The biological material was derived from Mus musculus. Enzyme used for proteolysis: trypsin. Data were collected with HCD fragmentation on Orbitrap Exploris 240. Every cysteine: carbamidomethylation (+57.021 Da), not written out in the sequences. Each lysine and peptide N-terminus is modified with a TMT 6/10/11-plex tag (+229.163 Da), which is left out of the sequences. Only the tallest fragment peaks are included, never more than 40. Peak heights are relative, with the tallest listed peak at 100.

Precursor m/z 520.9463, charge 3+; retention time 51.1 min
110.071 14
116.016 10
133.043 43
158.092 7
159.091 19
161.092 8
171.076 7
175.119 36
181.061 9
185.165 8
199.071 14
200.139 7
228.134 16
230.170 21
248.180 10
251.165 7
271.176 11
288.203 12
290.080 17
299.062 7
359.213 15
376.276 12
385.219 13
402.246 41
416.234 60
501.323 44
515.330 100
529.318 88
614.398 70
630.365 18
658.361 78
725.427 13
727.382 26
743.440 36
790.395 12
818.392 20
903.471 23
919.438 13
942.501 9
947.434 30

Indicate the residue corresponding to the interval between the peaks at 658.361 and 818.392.
That is a gap of 160.031, so it matches cysteine (C) with carbamidomethylation (residue mass 160.031).

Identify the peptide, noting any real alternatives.
EGIECEVINLR (99%)

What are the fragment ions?
m/z 133.04: immonium C(cam)
m/z 158.09: y1-NH3
m/z 175.12: y1
m/z 200.14: internal-IN-CO
m/z 228.13: internal-IN
m/z 230.17: cleaved tag
m/z 271.18: y2-NH3
m/z 288.20: y2
m/z 290.08: internal-EC
m/z 359.21: b1
m/z 385.22: y3-NH3
m/z 402.25: y3
m/z 416.23: b2
m/z 501.32: a3
m/z 515.33: y4
m/z 529.32: b3
m/z 614.40: y5
m/z 630.37: a4
m/z 658.36: b4
m/z 725.43: y6-H2O
m/z 743.44: y6
m/z 790.40: a5
m/z 818.39: b5
m/z 903.47: y7
m/z 919.44: a6
m/z 947.43: b6

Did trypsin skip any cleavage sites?
No missed cleavages.

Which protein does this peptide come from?
Pyruvate dehydrogenase E1 component subunit beta, mitochondrial (Pdhb, Q9D051), residues 259 to 269.